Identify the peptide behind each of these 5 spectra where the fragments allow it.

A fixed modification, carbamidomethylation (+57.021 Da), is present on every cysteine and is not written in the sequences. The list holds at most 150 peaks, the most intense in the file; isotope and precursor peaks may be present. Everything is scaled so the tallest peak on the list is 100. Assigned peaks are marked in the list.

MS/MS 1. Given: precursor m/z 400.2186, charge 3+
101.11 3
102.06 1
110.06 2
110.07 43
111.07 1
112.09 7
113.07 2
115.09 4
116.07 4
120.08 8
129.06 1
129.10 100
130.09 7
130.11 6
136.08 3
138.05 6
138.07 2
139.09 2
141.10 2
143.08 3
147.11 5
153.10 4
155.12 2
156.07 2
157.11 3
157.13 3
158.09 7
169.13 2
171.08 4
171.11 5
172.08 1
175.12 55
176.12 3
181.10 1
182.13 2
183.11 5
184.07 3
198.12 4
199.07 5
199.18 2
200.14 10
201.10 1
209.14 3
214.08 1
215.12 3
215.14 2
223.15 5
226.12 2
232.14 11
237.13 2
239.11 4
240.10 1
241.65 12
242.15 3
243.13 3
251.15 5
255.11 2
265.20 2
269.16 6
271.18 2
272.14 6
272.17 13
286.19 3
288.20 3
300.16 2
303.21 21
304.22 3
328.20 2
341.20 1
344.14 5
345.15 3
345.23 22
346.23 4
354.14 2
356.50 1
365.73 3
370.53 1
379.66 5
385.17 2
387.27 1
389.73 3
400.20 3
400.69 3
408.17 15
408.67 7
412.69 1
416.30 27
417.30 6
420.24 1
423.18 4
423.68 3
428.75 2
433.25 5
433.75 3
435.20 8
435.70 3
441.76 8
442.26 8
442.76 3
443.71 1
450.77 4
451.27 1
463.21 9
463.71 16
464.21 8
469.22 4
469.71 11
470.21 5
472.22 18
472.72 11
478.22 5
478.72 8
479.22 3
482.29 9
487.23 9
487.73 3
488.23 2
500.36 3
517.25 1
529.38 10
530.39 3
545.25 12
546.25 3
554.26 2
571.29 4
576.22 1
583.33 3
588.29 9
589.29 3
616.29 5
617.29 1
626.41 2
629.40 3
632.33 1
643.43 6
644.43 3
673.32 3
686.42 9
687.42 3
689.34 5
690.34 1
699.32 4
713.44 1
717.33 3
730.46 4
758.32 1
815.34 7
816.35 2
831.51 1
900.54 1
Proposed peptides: no peptide assigned

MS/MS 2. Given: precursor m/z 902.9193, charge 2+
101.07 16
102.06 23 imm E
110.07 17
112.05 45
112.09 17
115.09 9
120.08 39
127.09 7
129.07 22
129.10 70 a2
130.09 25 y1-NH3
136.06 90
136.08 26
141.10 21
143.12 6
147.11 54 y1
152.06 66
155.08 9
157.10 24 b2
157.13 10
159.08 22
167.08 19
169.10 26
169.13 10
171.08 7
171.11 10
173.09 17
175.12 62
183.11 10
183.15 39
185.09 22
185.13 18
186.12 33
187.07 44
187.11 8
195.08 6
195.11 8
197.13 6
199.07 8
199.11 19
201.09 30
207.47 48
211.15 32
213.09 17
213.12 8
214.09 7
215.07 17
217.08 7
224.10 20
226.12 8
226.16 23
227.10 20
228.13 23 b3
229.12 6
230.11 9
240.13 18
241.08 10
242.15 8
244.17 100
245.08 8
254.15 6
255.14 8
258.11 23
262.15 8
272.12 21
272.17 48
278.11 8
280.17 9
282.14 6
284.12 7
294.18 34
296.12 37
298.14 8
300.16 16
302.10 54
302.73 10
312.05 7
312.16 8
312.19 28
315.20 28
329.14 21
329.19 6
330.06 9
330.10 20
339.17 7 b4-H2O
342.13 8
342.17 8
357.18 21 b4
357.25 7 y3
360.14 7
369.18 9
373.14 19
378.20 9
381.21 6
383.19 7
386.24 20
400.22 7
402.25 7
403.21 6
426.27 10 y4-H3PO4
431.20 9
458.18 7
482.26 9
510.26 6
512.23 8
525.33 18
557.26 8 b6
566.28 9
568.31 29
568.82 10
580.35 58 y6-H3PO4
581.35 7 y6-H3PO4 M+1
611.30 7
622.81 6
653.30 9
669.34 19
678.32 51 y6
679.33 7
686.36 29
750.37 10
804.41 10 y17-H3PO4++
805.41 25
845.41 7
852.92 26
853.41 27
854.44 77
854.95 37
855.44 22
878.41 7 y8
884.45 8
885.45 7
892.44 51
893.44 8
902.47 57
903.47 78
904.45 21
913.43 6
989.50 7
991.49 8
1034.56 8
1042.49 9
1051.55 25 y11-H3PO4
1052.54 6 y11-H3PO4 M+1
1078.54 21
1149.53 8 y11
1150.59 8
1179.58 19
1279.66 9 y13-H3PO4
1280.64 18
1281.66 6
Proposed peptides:
* VGAEAEVGVDAEPGS[Phospho]PLK, probability 90%
* VGAEAEVGVDAEPGS[Phospho]LPK, probability 5%
Two adjacent residues could be the other way round.
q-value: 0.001
Species: Neurospora crassa

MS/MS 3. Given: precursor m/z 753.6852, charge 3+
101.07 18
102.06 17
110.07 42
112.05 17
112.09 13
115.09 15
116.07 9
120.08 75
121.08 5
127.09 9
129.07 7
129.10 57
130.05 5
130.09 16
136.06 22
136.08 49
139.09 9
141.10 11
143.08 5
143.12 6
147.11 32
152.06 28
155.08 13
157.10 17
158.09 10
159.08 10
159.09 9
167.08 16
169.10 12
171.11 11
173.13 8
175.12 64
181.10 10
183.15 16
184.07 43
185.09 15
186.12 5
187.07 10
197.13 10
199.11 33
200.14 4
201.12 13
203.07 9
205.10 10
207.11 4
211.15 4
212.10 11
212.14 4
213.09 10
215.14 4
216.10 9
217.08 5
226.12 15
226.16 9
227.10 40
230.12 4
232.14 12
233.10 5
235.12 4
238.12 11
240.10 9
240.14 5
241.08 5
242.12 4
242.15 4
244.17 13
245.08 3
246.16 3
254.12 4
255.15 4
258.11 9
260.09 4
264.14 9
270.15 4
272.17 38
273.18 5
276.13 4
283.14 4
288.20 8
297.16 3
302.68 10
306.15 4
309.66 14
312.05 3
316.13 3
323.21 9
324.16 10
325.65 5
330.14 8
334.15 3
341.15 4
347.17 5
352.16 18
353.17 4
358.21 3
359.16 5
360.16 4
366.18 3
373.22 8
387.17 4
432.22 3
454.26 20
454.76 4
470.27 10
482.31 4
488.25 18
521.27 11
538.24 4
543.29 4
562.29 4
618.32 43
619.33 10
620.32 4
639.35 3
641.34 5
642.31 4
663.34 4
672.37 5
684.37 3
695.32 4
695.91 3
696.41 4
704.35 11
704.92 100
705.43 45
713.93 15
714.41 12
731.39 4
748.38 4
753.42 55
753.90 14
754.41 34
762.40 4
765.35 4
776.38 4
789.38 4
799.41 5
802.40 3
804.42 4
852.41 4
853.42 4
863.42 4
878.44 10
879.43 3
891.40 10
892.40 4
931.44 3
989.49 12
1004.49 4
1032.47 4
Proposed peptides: no confident match

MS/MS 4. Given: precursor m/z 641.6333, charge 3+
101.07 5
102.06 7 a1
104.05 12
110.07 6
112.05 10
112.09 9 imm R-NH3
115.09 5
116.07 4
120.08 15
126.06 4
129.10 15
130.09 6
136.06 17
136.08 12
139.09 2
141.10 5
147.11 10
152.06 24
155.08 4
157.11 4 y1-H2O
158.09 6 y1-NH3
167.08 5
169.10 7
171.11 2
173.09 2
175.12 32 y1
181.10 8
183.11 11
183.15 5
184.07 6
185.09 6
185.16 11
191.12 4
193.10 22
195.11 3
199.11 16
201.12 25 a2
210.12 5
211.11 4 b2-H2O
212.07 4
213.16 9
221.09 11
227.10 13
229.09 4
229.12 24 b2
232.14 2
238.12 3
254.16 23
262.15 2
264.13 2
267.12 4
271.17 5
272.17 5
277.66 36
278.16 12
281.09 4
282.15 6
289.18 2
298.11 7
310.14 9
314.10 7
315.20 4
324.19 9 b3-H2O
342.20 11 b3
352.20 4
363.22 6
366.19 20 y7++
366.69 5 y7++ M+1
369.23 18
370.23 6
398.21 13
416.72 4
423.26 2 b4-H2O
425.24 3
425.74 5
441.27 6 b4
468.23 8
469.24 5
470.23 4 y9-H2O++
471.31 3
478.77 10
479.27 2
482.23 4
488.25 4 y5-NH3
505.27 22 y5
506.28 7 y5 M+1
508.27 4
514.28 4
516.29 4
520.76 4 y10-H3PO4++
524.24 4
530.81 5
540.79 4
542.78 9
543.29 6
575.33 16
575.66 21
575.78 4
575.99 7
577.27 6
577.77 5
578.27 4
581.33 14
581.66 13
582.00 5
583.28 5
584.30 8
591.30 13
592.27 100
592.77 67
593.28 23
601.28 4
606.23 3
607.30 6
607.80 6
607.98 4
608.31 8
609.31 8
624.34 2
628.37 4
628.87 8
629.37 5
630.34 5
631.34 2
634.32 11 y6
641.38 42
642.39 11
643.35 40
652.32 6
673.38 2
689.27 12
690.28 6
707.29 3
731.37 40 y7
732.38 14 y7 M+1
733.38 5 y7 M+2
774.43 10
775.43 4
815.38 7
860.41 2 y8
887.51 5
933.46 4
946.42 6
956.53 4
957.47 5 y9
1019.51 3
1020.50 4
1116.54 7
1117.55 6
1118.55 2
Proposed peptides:
* EVIVIDDT[Phospho]PEPEGTATR picked at isotope +1, probability 90%

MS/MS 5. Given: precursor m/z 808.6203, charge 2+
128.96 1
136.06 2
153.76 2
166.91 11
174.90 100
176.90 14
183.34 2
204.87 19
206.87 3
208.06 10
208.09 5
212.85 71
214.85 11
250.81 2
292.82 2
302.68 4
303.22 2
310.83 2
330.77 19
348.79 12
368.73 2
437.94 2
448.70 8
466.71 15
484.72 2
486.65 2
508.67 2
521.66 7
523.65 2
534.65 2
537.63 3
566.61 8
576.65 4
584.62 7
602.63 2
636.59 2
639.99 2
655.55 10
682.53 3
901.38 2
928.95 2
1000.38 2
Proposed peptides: unassigned

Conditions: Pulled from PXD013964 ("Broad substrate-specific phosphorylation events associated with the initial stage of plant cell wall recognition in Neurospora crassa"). Species: Neurospora crassa. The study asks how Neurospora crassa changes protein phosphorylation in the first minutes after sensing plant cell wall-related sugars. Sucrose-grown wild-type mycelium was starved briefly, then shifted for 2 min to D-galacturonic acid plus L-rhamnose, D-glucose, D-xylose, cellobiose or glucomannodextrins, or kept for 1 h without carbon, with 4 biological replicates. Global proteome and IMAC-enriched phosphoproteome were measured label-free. Proteolysis was carried out with trypsin. Source instrument: Q Exactive.